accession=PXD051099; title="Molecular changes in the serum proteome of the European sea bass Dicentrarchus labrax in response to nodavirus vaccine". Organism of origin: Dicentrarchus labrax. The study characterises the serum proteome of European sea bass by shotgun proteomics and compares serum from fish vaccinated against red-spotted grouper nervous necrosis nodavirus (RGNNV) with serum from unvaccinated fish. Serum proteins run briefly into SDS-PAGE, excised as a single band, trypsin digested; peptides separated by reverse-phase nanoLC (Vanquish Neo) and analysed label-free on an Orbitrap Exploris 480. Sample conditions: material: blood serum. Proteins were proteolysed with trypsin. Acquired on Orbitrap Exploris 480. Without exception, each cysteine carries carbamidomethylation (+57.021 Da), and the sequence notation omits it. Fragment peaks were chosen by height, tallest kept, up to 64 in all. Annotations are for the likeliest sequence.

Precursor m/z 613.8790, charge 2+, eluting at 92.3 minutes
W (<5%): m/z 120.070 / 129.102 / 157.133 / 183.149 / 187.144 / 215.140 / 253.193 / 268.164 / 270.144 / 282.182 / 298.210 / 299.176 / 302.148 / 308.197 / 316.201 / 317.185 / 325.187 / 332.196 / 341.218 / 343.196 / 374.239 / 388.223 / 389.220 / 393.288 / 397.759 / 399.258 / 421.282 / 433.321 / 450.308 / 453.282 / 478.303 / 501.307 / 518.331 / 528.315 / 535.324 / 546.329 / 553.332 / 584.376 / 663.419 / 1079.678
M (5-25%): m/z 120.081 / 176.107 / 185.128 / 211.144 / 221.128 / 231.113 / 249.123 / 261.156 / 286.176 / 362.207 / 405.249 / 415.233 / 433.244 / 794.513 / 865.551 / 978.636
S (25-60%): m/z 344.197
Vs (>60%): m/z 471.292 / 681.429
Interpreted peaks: 681.429 y7 | 471.292 y5 | 344.197 b3-H2O | 433.244 b4 | 865.551 y9 | 249.123 b2 | 794.513 y8 | 120.081 Imm-F | 231.113 b2-H2O | 221.128 a2 | 978.636 y10 | 362.207 b3 | 286.176 internal-TIA | 185.128 internal-IA | 415.233 b4-H2O | 261.156 y3 | 405.249 a4 | 211.144 internal-IP | 584.376 y6 | 187.144 internal-TI-CO | 215.140 internal-TI | 341.218 y7++ | 478.303 internal-PLPLG | 528.315 b5-H2O | 421.282 internal-IPLP | 183.149 internal-IP-CO | 157.133 internal-IA-CO | 268.164 internal-PLG | 399.258 internal-TIAI | 308.197 internal-PLP | 374.239 y4 | 518.331 a5 | 298.210 internal-IAI | 325.187 internal-PLGG | 535.324 internal-PLPLGG | 1079.678 y11 | 397.759 y8++ | 546.329 b5 | 129.102 y1-H2O | 282.182 internal-AIP
Best hit: FTIAIPLPLGGK
Estimated confidence: 0.99
Mods: none | Calculated monoisotopic mass: 1225.7434 Da | Matched intensity: 92% | Cleavages seen: 9 of 11 | Order taken from the database: G10-K12